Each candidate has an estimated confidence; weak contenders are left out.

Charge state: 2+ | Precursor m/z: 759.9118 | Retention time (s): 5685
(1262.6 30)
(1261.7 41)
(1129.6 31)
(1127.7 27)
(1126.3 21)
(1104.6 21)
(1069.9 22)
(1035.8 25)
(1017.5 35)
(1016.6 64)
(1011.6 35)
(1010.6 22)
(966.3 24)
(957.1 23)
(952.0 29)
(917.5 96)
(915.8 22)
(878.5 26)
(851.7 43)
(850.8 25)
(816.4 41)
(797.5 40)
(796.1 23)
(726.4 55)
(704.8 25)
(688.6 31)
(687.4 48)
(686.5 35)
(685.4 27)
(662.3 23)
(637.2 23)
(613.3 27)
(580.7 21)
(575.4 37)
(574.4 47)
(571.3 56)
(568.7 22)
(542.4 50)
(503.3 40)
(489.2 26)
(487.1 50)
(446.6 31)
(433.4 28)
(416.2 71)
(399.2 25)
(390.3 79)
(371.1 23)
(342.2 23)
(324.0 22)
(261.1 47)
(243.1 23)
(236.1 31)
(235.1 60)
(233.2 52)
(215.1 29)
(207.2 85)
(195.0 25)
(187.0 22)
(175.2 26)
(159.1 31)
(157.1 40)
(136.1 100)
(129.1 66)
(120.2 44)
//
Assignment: LFELVTELSAPGSR, 0.99
Precursor mass error: +0.1 ppm | Share of listed intensity explained: 37% | Protein: Putative S-adenosyl-L-methionine-dependent methyltransferase MSMEG_0095/MSMEI_0092 (MSMEG_0095, A0QNM2) | Position in protein: 202-215 | Species: Mycolicibacterium smegmatis | Order not shown by the fragments: L1-F2, P11-S13
Identified fragments: 120.2 imm. F, 157.1 y1-18, 175.2 y1, 233.2 a2, 243.1 b2-18, 261.1 b2, 390.3 b3, 399.2 y4-17, 416.2 y4, 487.1 y5, 503.3 b4, 574.4 y6, 685.4 b6-18, 687.4 y7, 816.4 y8, 917.5 y9, 1016.6 y10, 1017.5 y10+i, 1129.6 y11

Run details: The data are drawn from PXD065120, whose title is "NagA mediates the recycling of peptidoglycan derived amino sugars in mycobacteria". Derived from Mycolicibacterium smegmatis. Cleavage enzyme: trypsin. Measured on Orbitrap Fusion. Fragment masses are of low resolution, good to about 0.5 m/z.